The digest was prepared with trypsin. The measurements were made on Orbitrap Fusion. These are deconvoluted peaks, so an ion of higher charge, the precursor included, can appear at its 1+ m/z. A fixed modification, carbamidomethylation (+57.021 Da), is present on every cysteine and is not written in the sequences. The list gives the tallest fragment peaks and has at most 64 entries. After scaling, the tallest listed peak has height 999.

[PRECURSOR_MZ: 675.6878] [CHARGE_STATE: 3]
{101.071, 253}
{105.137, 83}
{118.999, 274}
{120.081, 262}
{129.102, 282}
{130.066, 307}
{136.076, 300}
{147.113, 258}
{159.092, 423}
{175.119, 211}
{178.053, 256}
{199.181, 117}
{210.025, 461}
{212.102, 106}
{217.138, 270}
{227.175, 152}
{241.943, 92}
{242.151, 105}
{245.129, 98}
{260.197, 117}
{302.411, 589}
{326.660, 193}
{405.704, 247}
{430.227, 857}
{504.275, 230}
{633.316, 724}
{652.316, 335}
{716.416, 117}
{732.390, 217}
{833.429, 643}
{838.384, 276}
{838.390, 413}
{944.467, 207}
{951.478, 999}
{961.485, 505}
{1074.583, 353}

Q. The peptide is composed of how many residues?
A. 16 residues in total.

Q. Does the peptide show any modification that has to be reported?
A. No.

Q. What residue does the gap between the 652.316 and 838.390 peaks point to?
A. The gap amounts to 186.074; the matching residue is tryptophan (W) at residue mass 186.079.

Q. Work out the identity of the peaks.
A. 175.119 [y1], 504.275 [y4], 633.316 [y5], 732.390 [y6], 833.429 [y7], 961.485 [y8], 1074.583 [y9], 652.316 [b5], 326.660 [b5++], 838.390 [b6], 951.478 [b7], 944.467 [y8-NH3], 199.181 [int. LL-CO], 227.175 [int. LL], 242.151 [int. LQ], 101.071 [imm Q], 159.092 [imm W]

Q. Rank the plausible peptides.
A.
#1 TRHEQWLLQTVEELSR: confident, 99%

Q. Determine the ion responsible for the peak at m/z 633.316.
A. mz=633.316; ion=y5; description=the last 5 residues (EELSR), charge 1+

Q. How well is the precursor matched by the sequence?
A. Error in ppm: -1.2 (calculated m/z 675.6886).

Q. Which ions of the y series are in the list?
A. y1, y4, y5, y6, y7, y8 and y9.

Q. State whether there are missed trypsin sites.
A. Missed cleavages: 1; C-terminal to R2.